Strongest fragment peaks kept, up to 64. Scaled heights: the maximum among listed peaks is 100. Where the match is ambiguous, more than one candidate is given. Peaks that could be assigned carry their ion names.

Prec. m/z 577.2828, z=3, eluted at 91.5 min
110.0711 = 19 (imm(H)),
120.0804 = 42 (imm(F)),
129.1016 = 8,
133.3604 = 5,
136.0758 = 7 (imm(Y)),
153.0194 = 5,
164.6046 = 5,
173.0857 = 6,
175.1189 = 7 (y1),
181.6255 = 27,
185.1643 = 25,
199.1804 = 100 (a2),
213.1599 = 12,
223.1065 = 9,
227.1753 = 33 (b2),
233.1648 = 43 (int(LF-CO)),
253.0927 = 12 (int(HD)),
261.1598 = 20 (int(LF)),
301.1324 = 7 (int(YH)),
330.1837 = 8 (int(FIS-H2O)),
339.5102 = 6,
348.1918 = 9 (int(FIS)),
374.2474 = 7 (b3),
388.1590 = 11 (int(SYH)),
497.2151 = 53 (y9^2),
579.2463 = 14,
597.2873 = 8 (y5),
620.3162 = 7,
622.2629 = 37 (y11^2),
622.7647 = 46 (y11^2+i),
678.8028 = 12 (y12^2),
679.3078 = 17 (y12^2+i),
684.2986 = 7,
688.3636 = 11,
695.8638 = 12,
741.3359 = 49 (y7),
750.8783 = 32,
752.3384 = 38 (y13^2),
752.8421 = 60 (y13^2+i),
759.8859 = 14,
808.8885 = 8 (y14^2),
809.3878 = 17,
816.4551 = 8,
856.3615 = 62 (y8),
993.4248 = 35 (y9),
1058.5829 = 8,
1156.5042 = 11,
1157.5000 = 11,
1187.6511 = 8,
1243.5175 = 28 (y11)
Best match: LLFISYHDGSSFMGR
Confidence in the match: very strong
PTMs: none; Theoretical neutral mass: 1728.8294 Da; Share of listed intensity explained: 74%; Bond coverage: 9 of 14; Residues the ladder does not order: S5-Y6, G9-S10, S11-G14

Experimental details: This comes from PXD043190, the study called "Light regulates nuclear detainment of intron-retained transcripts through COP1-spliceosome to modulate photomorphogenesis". This one is from Arabidopsis thaliana. Experimental condition: genotype: DCS3 overexpression (HA tag); treatment: immunoprecipitation bait DCS3 (HA tag). Peptides were generated by digestion with trypsin. Which instrument and fragmentation? Orbitrap Fusion and HCD.